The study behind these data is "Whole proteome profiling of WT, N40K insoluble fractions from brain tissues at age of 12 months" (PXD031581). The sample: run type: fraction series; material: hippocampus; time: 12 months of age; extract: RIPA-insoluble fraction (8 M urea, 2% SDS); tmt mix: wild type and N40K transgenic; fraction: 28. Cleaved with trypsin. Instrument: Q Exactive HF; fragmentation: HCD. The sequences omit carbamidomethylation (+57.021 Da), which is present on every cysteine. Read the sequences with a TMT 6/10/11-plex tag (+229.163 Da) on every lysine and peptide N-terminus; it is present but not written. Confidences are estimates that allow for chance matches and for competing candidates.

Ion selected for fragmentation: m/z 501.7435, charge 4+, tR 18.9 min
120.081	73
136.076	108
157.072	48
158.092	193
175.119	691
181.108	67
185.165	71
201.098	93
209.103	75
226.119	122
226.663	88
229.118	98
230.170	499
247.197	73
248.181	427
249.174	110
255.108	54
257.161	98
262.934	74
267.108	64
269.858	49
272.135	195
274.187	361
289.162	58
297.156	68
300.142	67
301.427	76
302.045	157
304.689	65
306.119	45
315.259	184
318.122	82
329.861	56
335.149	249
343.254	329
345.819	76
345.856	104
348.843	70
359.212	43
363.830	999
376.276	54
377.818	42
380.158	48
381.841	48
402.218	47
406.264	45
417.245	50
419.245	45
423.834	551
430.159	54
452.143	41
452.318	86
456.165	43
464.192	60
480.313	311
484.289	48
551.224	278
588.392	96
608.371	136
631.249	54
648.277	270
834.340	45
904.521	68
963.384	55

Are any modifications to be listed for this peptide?
None.

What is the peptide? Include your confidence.
IHQPQAHEGEPSECR (high)

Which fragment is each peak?
158.092 = y1-NH3; 175.119 = y1; 230.170 = cleaved tag; 267.108 = y4-H2O++; 297.156 = int PQA; 304.689 = b3++; 315.259 = a1; 318.122 = y2-NH3; 335.149 = y2; 343.254 = b1; 380.158 = y6-H2O++; 417.245 = b5++; 452.318 = a2; 464.192 = y3; 480.313 = b2; 551.224 = y4; 608.371 = b3; 631.249 = y5-NH3; 648.277 = y5; 834.340 = y7; 904.521 = b6; 963.384 = y8

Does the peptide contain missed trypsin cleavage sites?
None present.

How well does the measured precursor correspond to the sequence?
Calc. m/z 501.7443, error -1.7 ppm.

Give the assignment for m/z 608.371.
The ion b3 accounts for m/z 608.371: the first 3 residues (IHQ), charge 1+.